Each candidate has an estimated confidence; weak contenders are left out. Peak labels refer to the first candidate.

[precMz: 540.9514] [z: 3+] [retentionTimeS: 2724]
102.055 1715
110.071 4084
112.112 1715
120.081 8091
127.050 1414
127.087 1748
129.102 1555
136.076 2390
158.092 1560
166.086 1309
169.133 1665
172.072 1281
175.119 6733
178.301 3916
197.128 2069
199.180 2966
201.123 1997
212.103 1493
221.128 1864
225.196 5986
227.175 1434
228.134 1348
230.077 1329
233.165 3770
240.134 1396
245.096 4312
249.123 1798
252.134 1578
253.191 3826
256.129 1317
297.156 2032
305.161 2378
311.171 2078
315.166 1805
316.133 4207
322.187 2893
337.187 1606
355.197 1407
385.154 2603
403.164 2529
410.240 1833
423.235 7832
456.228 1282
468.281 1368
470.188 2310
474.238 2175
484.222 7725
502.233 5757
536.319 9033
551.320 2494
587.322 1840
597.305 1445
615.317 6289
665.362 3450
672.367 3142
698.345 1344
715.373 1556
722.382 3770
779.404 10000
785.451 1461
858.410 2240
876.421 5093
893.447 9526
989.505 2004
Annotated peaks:
* 102.055 = imm. E
* 120.081 = imm. F
* 158.092 = y1-NH3
* 172.072 = internal-NG
* 175.119 = y1
* 199.180 = internal-II-CO
* 221.128 = internal-TF-CO
* 227.175 = internal-II
* 228.134 = internal-IN
* 245.096 = b2
* 249.123 = internal-TF
* 252.134 = b3-CH4SO
* 256.129 = internal-PAS
* 305.161 = y2-NH3
* 316.133 = b3
* 322.187 = y2
* 355.197 = internal-PASV
* 385.154 = b4-H2O
* 403.164 = b4
* 423.235 = y3
* 468.281 = internal-PASVI
* 474.238 = a5
* 484.222 = b5-H2O
* 502.233 = b5
* 536.319 = y4
* 551.320 = b6-CH4SO
* 587.322 = a6
* 597.305 = b6-H2O
* 615.317 = b6
* 665.362 = y5
* 722.382 = y6
* 779.404 = y7
* 876.421 = y8-NH3
* 893.447 = y8
* 989.505 = y9-NH3
Candidate peptides: {"M(+15.99)PASVIINGGELTFR": "99%"}
Modified residues: oxidation on M1
Molecular formula: C71H117N19O22S
Mass error: -1.1 ppm
Matched intensity: 67%
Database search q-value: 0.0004
Protein: Basement membrane-specific heparan sulfate proteoglycan core protein (O3P69_003490, A0AAW0UMJ9)
Observed mass: 1619.832 Da

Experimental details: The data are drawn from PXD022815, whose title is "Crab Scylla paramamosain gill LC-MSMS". Biological source: Scylla paramamosain. The protease used was trypsin. The mass spectrometer used was Orbitrap Fusion Lumos, with HCD as the fragmentation method.